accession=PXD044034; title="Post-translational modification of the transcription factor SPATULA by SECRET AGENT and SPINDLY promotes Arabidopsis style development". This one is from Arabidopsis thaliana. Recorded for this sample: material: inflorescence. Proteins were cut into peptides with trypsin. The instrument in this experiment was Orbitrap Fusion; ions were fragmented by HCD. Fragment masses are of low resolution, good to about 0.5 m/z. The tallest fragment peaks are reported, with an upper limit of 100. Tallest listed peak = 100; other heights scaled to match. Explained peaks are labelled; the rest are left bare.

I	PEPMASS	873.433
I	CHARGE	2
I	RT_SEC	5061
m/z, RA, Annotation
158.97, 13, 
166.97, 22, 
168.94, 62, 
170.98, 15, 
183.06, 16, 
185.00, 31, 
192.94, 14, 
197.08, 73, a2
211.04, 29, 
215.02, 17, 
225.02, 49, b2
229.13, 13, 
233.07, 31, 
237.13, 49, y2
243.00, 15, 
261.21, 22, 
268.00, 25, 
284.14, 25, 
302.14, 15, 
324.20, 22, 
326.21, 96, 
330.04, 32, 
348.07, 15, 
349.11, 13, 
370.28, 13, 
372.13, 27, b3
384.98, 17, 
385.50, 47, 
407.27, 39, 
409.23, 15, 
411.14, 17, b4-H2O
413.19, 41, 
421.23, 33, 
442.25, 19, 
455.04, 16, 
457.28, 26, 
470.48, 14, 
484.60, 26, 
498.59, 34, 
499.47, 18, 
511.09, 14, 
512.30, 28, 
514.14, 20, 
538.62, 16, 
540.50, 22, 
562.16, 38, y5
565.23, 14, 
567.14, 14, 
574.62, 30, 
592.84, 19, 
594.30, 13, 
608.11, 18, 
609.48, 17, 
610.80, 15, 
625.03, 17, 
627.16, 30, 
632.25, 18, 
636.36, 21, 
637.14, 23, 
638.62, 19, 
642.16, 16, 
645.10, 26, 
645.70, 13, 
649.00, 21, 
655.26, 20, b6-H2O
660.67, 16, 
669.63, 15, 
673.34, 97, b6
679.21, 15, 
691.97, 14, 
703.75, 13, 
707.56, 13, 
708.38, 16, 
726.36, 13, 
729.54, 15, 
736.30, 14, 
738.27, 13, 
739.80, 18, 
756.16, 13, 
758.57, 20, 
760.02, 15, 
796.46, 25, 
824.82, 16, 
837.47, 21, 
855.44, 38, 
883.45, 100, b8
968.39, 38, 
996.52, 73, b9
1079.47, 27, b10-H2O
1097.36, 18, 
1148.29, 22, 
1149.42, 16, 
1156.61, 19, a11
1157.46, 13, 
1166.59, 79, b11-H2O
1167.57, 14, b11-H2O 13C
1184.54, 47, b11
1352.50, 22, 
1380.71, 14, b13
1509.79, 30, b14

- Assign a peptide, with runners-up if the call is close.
  SHFGPFPLLTSPVEMS
Confidence: firm, 99%

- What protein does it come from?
  Transcription factor SPATULA (SPT, Q9FUA4), residues 321 to 336; it is shared, with other genes numbering 3.

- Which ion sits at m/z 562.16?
  The peak at m/z 562.16 is the ion y5, which here means the last 5 residues (PVEMS), charge 1+.

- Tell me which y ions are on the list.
  y2 and y5.

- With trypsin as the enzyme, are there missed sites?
  None were missed.